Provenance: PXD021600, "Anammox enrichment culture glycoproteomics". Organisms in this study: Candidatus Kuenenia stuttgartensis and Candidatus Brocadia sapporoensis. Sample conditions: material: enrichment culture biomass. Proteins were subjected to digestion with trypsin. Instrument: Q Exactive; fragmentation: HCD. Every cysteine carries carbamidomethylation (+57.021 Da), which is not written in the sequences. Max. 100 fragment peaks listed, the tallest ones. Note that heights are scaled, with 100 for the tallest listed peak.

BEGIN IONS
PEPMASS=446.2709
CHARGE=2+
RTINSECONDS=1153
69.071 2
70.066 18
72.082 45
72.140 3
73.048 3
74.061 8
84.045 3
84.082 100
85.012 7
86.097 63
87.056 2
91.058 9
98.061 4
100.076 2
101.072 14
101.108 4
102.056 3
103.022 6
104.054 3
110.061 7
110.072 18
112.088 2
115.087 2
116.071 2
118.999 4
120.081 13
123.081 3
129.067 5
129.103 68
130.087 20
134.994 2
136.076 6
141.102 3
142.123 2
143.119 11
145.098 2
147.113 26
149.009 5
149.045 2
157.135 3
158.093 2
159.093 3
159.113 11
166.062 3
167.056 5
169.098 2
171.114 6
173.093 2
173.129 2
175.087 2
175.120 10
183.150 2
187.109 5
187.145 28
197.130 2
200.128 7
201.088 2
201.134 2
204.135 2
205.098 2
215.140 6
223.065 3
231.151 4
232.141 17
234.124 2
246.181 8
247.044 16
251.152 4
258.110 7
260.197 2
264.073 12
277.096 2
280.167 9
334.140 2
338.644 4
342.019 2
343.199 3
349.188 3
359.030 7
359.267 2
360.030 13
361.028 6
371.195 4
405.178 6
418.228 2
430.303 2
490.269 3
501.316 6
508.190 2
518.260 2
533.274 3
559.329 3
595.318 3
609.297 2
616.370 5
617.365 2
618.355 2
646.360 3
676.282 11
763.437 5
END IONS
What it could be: {"KFGEAIVK": "high, 99%"}
Modifications: none
Formula: C42H70N10O11
Theoretical neutral mass: 890.5226 Da
Error: +5.3 ppm
Matched intensity: 49%
Bond coverage: 6 of 7
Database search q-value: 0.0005
Observed mass: 890.527 Da
What each peak is:
mz,ion
72.082,V immonium
84.045,E-H2O immonium
84.082,K-NH3 immonium
86.097,L/I immonium
101.108,a1
102.056,E immonium
120.081,F immonium
129.103,y1-H2O
130.087,y1-NH3
147.113,y1
246.181,y2
258.110,internal-GEA
334.140,internal-FGE
359.267,y3
371.195,internal-GEAI
405.178,internal-FGEA
430.303,y4
533.274,b5
616.370,y6
646.360,b6
763.437,y7